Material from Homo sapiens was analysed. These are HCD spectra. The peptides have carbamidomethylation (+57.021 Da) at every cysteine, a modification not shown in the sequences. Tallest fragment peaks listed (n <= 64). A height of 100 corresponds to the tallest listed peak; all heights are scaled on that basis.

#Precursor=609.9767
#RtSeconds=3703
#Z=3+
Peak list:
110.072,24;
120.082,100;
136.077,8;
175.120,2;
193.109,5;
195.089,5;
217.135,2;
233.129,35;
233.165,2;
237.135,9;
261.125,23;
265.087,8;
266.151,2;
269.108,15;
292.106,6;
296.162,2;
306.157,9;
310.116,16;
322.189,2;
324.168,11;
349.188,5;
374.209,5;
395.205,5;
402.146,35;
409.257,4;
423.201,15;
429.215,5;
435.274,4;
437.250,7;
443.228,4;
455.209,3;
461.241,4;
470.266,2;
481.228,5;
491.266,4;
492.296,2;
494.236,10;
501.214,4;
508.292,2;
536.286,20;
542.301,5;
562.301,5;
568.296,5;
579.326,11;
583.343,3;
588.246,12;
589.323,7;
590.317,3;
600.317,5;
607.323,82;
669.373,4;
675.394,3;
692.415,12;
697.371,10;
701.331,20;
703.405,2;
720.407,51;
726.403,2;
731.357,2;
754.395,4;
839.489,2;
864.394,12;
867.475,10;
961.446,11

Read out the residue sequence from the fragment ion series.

From precursor m/z 609.9767 and charge 3+, the neutral mass comes to 1826.908 Da.

y ions in order from the C-terminus, measured from water plus a proton (19.018):
y2 265.087: +246.069 = a gap that could be D + M
y3 402.146: +137.059 = H
y4 501.214: +99.068 = V
y5 588.246: +87.032 = S
y6 701.331: +113.085 = L/I
y7 864.394: +163.063 = Y
y8 961.446: +97.052 = P
What is left from the last y ion to MH+: 866.47 = residues not identified by this step

b ions in order from the N-terminus, measured from a proton (1.007):
b2 195.089: +194.082 = a gap that could be G + H
b3 310.116: +115.027 = D
b4 423.201: +113.085 = L/I
b5 536.286: +113.085 = L/I
b6 607.323: +71.037 = A
b7 720.407: +113.084 = L/I
b8 867.475: +147.068 = F

So far the sequence reads (194.082 Da)DLLALFPYLSVH(246.069 Da), with masses in place of the unread parts. Mass does not tell L from I, so L stands for either.

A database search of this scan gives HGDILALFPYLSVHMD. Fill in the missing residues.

The gap of 194.082 is HG, calculated 194.080.
The gap of 246.069 is MD, calculated 246.067.
Total: 1826.903 Da calculated, 1826.908 Da from the precursor.

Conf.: 0.99
Interpreted peaks:
mz,ion
265.087,y2
402.146,y3
501.214,y4
588.246,y5
701.331,y6
864.394,y7
961.446,y8
481.228,y8^2+
195.089,b2
310.116,b3
423.201,b4
536.286,b5
607.323,b6
720.407,b7
867.475,b8
292.106,b3-H2O
395.205,a4
508.292,a5
579.326,a6
692.415,a7
233.129,PY-CO internal
237.135,VH internal
261.125,PY internal
269.108,HM internal
306.157,SVH-H2O internal
324.168,SVH internal
374.209,PYL internal
437.250,LSVH internal
455.209,SVHM internal
461.241,PYLS internal
697.371,PYLSVH internal
110.072,immonium H
120.082,immonium F
136.077,immonium Y